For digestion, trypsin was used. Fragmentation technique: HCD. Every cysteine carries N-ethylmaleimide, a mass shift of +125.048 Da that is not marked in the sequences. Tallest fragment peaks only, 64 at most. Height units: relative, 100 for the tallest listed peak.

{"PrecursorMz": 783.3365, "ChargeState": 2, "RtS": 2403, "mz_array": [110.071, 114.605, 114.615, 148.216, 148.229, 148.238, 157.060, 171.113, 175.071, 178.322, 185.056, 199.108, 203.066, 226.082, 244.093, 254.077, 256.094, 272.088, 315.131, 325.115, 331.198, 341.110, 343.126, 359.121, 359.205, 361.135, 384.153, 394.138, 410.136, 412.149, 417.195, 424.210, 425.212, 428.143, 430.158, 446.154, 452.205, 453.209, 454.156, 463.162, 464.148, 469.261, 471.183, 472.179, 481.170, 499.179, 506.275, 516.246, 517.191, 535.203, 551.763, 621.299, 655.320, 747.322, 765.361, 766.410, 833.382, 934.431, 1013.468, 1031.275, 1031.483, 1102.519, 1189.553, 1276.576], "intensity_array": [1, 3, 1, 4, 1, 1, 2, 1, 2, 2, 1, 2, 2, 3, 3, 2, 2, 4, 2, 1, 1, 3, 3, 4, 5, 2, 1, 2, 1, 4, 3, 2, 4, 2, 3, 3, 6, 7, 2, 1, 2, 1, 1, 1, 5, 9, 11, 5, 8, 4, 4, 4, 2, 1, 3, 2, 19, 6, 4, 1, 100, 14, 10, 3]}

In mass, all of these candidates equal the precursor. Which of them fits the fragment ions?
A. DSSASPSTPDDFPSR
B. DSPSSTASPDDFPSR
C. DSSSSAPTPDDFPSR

Selected: C, DSSSSAPTPDDFPSR. How many b and y ions does each candidate match? 9 for A, 6 for B and 14 for C.

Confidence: 99%
Assignments:
y9 1031.483
y7 833.382
y10 1102.519
y4 506.275
y11 1189.553
b6-H2O 517.191
y8 934.431
y9++ 516.246
y3 359.205
b3-H2O 272.088
y9-H2O 1013.468
b6 535.203
y5 621.299
y10++ 551.763
b4-H2O 359.121
y7++ 417.195
b5-H2O 446.154
y12 1276.576
internal PT 199.108
b2 203.066
a2 175.071
b2-H2O 185.056
internal PT-CO 171.113